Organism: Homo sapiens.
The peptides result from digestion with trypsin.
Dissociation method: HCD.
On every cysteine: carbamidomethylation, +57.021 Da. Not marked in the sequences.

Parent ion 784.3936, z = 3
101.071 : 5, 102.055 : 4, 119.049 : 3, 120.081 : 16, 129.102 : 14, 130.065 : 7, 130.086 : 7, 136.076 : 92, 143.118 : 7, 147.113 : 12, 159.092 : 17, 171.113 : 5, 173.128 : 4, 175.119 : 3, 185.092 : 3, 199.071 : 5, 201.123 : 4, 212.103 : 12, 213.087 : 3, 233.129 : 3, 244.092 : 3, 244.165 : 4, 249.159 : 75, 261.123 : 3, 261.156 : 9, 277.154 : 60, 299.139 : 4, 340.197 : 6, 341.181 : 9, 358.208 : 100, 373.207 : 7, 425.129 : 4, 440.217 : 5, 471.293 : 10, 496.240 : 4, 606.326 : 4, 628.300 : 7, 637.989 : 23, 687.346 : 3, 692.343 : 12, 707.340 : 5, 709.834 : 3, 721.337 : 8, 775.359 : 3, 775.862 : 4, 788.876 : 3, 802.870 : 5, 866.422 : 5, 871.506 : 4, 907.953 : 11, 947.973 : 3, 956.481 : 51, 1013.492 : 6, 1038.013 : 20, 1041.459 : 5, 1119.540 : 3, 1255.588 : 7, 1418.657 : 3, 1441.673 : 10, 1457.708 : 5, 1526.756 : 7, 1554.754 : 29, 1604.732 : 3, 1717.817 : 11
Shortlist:
* LYYPSQDNDRLDTLWIPNK (confidence 99%)
Modifications: none
Theoretical neutral mass: 2350.1594 Da
Error: -0.2 ppm
Explained intensity: 72%
Bond coverage: 9 of 18
Protein: Platelet-activating factor acetylhydrolase (PLA2G7, Q13093)
Location: 83-101
Protein's organism: Homo sapiens
Precursor neutral mass: 2350.159 Da
Peak annotations: 101.071 -> imm. Q, 129.102 -> y1-H2O, 130.086 -> y1-NH3, 136.076 -> imm. Y, 147.113 -> y1, 159.092 -> imm. W, 185.092 -> internal-PS, 212.103 -> internal-PN, 233.129 -> internal-YP-CO, 244.092 -> internal-QD, 249.159 -> a2, 261.123 -> internal-YP, 261.156 -> y2, 277.154 -> b2, 340.197 -> y3-H2O, 341.181 -> y3-NH3, 358.208 -> y3, 440.217 -> b3, 471.293 -> y4, 637.989 -> y16³⁺, 692.343 -> y17³⁺, 871.506 -> y7, 907.953 -> y15²⁺, 947.973 -> y16-NH3²⁺, 956.481 -> y16²⁺, 1038.013 -> y17²⁺, 1119.540 -> y18²⁺